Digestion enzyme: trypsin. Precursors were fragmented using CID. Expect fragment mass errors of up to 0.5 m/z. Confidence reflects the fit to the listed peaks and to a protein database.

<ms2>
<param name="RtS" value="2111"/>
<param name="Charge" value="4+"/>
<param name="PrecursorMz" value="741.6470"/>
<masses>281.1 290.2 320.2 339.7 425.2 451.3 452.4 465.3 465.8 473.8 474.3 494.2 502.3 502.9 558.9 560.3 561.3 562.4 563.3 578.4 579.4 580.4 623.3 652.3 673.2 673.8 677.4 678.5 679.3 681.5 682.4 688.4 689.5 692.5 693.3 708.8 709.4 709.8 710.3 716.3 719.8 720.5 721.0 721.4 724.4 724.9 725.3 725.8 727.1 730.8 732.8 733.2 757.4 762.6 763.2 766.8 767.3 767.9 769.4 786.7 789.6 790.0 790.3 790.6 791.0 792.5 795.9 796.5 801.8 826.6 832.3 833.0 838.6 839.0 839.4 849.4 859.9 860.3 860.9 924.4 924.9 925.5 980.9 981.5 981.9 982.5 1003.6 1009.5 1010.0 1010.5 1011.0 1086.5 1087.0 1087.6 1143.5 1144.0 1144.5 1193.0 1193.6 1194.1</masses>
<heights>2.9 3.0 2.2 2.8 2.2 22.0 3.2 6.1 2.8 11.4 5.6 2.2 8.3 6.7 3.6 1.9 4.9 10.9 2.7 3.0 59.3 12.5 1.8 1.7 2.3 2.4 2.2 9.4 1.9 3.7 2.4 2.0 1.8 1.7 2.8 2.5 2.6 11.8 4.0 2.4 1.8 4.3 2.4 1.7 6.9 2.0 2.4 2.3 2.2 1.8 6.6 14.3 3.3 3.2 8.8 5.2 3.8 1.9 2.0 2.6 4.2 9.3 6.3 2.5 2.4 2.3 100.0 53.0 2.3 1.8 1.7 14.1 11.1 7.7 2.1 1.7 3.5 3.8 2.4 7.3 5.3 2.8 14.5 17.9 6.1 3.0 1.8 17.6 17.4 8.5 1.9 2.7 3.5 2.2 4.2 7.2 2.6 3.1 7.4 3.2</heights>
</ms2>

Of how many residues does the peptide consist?
The peptide is 21 residues long.

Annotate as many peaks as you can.
451.3 is y1 +K(tmtpro); 579.4 is y2 +Q; 678.5 is y3 +V; 792.5 is y4 +N; 473.8 is y6^2+ +PG; 502.3 is y7^2+ +G; 980.9 is b14^2+; 1009.5 is b15^2+ +G; 763.2 is b18^3+ +PGN; 838.6 is b20^3+ +VQ; 562.4 is y2-17; 795.9 is b11^2+ or b19^3+; 452.4 is y1 isotope; 563.3 is y2-17 isotope; 580.4 is y2 isotope; 679.3 is y3 isotope

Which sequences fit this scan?
#1 VLQHYQESDK(tmtpro)GEELGPGNVQK(tmtpro)	confident